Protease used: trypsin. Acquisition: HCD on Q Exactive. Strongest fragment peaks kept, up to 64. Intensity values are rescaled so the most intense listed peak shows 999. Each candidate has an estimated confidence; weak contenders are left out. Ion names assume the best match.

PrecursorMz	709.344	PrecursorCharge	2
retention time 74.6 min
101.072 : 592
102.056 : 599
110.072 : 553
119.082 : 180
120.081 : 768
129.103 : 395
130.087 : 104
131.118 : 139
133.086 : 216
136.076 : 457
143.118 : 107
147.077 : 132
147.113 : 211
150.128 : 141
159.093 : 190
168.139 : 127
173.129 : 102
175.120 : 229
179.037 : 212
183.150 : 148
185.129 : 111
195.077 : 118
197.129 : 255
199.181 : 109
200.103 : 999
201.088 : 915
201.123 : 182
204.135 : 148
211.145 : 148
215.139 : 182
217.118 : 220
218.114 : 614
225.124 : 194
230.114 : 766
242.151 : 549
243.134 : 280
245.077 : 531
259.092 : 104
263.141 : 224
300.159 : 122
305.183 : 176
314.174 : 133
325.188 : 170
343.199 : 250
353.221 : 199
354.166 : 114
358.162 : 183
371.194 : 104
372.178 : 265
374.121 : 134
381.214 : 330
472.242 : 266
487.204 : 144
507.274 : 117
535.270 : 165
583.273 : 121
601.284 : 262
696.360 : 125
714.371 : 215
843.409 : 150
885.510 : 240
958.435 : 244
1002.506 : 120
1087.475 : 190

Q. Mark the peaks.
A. y2 = 218.114 | b2 = 230.114 | b3 = 343.199 | b4 = 472.242 | b5 = 601.284 | b6 = 714.371 | b7 = 843.409 | b8 = 958.435 | b9 = 1087.475 | y2-H2O = 200.103 | y2-NH3 = 201.088 | y3-NH3 = 314.174 | b3-H2O = 325.188 | b5-H2O = 583.273 | b6-H2O = 696.360 | internal-LEE-H2O = 354.166 | internal-LED = 358.162 | internal-QLE = 371.194 | internal-LEE = 372.178 | internal-EDE = 374.121 | internal-ELED = 487.204 | imm. Q = 101.072 | imm. E = 102.056

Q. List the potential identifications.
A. TQLEELEDELQA, 99%

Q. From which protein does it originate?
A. Myosin-10 (MYH10, P35580), residues 1546 to 1557 (other genes whose proteins hold it: 2).

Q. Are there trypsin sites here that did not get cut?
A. No missed cleavages.

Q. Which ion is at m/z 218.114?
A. m/z 218.114 is labelled y2, which refers to the last 2 residues (QA), charge 1+.